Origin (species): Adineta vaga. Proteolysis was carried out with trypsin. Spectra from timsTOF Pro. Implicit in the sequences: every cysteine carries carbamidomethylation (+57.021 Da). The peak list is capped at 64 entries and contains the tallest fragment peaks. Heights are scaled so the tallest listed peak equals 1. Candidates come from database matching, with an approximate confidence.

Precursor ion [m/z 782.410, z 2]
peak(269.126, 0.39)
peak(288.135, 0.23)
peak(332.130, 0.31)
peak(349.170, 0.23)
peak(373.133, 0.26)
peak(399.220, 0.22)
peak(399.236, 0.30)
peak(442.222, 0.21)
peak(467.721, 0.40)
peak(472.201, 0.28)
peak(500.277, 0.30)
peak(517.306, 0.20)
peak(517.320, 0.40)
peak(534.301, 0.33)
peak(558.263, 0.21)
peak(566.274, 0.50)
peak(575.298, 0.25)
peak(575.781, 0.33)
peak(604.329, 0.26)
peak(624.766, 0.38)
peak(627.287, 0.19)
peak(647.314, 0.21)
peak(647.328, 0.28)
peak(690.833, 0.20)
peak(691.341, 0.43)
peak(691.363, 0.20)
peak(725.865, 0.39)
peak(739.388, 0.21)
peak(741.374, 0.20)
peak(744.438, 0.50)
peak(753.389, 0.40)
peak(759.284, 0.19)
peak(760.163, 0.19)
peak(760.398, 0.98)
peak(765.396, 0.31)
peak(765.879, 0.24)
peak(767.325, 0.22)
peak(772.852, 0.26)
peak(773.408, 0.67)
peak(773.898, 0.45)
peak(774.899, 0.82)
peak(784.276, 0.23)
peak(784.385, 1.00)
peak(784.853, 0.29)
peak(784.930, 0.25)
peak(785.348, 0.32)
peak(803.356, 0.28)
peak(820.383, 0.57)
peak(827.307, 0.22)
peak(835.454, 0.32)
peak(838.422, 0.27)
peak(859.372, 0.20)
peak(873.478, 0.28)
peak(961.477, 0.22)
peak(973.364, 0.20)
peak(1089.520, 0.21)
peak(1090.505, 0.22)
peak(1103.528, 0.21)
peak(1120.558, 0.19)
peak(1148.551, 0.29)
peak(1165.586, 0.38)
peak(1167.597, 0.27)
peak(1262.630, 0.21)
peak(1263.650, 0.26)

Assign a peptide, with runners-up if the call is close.
1. IREYEENLTIQR | 0.98

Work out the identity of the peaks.
- 517.31: y4
- 744.44: y6
- 873.48: y7
- 1165.59: y9
- 725.87: y11^2
- 399.24: b3
- 691.34: b5
- 820.38: b6
- 467.72: b7^2
- 1148.55: b9
- 500.28: y4-NH3
- 803.36: b6-NH3
- 566.27: b9-NH3^2
- 1120.56: a9
- 773.41: precursor-H2O^2
- 773.90: precursor-NH3^2
- 373.13: int(EEN)

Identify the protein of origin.
Rootletin-like coiled-coil domain-containing protein (JYZ213_LOCUS13615, A0A814DSZ4, Adineta steineri), residues 1224 to 1235 (shared; other genes: 7).